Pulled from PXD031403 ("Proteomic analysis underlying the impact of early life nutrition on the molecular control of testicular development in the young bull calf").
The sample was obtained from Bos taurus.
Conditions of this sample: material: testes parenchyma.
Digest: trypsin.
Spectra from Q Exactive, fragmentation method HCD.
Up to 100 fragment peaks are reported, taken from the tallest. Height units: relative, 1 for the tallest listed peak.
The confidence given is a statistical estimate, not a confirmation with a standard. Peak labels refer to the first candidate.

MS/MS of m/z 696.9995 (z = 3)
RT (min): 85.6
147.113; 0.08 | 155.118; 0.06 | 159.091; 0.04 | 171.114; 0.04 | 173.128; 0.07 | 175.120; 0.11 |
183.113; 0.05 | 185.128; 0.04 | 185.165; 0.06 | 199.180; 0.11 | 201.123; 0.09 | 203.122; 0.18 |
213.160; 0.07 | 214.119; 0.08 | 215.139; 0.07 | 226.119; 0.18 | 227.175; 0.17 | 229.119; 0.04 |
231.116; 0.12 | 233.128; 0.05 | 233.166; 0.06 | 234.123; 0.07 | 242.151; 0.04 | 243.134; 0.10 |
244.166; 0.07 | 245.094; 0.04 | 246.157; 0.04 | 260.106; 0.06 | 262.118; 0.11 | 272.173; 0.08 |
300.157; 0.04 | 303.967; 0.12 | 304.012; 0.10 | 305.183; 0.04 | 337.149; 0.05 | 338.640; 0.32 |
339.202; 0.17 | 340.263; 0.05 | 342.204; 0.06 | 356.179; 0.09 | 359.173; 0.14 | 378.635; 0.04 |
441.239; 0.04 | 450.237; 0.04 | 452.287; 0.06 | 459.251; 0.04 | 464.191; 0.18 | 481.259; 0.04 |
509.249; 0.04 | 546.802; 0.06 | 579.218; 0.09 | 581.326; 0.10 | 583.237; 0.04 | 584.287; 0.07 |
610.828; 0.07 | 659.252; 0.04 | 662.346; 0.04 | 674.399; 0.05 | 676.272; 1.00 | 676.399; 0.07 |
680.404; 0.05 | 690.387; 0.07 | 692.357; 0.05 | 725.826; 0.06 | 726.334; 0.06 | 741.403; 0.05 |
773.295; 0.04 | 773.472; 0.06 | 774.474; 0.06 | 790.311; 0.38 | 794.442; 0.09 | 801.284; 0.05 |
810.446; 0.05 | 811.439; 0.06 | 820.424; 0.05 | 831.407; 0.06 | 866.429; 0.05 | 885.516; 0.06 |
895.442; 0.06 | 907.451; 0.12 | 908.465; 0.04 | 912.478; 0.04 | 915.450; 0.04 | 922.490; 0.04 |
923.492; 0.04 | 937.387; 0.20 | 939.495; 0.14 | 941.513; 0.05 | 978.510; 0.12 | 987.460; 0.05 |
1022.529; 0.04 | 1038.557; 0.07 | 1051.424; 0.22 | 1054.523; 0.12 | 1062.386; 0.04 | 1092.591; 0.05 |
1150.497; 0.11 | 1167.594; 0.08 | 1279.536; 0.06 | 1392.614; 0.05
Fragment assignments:
  175.120 y1 +R
  464.191 y3 +C[+57.0215]E
  579.218 y4 +D
  676.272 y5 +P
  338.640 y5^2
  790.311 y6 +N
  937.387 y7 +F
  1051.424 y8 +N
  1150.497 y9 +V
  1279.536 y10 +E
  1392.614 y11 +L
  231.116 b2 +VM
  359.173 b3 +Q
  584.287 b5 +PQ
  810.446 b7 +IL
  939.495 b8 +E
  1038.557 b9 +V
  659.252 y5-NH3
  773.295 y6-NH3
  203.122 a2
  199.180 int IL-CO
  201.123 int EV-CO
  214.119 int VN
  215.139 int LE-CO
  226.119 int QP
  227.175 int IL
  229.119 int EV
  234.123 int NF-CO
  242.151 int QI
  243.134 int LE
  260.106 int MQ
  262.118 int NF
  339.202 int PQI
  342.204 int LEV
  452.287 int PQIL
  581.326 int PQILE
Peptide matches: {"VMQPQILEVNFNPDC[+57.0215]ER": "high, 99%"}
Modifications: carbamidomethylation on C15
Formula: C89H141N25O29S2
Calculated monoisotopic mass: 2087.9768 Da
Precursor mass error: -0.1 ppm
Source protein: Tubulin tyrosine ligase like 12 (TTLL12, Q08E58)
Protein positions: 609-625
Taxon: Bos taurus
Observed mass: 2087.977 Da
Order taken from the database: V1-M2, P4-Q5, C15-E16